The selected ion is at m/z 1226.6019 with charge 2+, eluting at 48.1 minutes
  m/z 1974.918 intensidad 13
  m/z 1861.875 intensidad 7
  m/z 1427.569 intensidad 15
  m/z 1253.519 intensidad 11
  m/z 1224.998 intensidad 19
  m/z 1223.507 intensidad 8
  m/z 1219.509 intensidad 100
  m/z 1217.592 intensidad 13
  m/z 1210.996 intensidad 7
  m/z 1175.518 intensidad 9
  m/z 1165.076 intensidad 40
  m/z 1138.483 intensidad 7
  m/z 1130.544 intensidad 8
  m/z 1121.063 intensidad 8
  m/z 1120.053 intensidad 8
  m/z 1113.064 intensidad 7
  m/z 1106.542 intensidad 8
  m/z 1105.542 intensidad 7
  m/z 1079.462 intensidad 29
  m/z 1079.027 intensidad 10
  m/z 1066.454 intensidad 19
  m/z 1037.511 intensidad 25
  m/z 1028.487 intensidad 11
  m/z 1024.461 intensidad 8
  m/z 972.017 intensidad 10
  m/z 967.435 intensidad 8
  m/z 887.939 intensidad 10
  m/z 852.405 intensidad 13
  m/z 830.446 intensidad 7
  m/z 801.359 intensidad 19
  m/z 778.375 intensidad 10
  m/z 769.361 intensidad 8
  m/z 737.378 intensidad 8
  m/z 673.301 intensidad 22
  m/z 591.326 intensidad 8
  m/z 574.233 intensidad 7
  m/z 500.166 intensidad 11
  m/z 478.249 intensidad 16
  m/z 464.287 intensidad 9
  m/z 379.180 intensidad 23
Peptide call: VTSASATGESLTSEQQNGLLVTTAS (toss-up)
Precursor neutral mass: 2451.189 Da
What each peak is: 379.180 (y_4), 478.249 (y_5), 1217.592 (parent-H2O 2+), 1106.542 (b_12 iso1), 591.326 (y_6), 1861.875 (b_19), 1105.542 (b_12)

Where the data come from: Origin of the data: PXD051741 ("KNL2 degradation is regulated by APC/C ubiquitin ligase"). The sample derives from Arabidopsis thaliana. Recorded for this sample: extract: IgG bead affinity purification, in-gel tryptic digest. Proteolysis: trypsin. Instrument | maXis.